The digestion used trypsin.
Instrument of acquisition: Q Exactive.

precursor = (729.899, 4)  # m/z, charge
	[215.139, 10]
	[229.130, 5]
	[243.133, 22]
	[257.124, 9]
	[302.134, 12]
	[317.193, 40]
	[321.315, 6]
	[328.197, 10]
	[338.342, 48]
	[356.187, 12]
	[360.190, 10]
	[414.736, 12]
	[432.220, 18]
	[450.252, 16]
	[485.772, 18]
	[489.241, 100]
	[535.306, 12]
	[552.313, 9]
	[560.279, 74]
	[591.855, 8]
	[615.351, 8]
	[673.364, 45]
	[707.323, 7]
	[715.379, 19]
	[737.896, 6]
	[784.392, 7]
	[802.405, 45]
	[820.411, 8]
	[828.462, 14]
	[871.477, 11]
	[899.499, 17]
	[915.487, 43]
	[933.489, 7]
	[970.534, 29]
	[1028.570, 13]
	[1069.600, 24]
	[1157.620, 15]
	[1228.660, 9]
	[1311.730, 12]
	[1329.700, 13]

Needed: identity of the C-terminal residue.
Arginine [R].

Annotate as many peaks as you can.
317.193 → y3
432.220 → y4
489.241 → y5
560.279 → y6
673.364 → y7
802.405 → y8
915.487 → y9
1028.570 → y10
1157.620 → y11
1228.660 → y12
1329.700 → y13
552.313 → b7
715.379 → b8
828.462 → b9
899.499 → b10
970.534 → b11
1069.600 → b12
1311.730 → b14
229.130 → y2-NH3
784.392 → y8-H2O
215.139 → internal LT
243.133 → internal LE
257.124 → internal GAGA
302.134 → internal TAE
360.190 → internal PVY
615.351 → internal PVYLAA

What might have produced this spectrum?
VGAGAPVYLAAVLEYLTAEILELAGN(+0.98)AAR (0.99)

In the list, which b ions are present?
b7, b8, b9, b10, b11, b12 and b14.

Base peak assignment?
The ion y5 accounts for m/z 489.241: the last 5 residues (GNAAR), charge 1+.

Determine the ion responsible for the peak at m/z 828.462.
The peak at m/z 828.462 is b9: the first 9 residues (VGAGAPVYL), charge 1+.

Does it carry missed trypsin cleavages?
Missed sites: 0.